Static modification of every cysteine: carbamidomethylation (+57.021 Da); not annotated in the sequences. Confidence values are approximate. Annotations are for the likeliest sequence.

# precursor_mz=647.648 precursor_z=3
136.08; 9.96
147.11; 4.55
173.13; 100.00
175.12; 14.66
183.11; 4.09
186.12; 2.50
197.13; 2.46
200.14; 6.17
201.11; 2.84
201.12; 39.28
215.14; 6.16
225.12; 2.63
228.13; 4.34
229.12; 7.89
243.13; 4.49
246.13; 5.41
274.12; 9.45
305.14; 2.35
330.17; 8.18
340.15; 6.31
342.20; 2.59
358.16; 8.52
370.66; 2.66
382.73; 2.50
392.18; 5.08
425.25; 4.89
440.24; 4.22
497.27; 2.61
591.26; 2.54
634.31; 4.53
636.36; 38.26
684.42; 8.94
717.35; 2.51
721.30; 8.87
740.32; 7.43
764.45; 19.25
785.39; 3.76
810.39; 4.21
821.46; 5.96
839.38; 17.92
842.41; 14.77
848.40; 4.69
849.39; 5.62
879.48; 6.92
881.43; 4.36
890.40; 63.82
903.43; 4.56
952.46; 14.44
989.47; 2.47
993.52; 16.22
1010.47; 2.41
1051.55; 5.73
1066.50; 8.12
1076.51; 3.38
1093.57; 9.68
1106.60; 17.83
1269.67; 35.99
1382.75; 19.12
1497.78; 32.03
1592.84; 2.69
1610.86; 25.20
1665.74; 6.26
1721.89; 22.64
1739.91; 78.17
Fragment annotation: y1 +R 175.12 | y8 890.40 | y9 +V 989.47 | b5++ 305.14 | b6 +M 740.32 | b6++ 370.66 | b7 +V 839.38 | b8 +L 952.46 | b9 +V 1051.55 | b5-H2O 591.26
Call: HQQQSMVLVPMDSEGVR
Match confidence: high
PTMs: none | Monoisotopic mass: 1939.9244 Da | Explained intensity: 17% | Bond coverage: 6 of 16 | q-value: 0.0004 | Organism: Nematostella vectensis | Neutral mass: 1939.922 Da

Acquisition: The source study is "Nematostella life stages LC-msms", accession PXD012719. Organism(s): Nematostella vectensis. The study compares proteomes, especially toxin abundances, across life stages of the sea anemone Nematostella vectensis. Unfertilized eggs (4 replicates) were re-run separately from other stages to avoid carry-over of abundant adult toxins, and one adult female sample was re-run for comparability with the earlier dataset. The proteins had been digested by trypsin. Instrument = Q Exactive. Where isotope peaks gave a fragment's charge, it was converted to its singly charged m/z.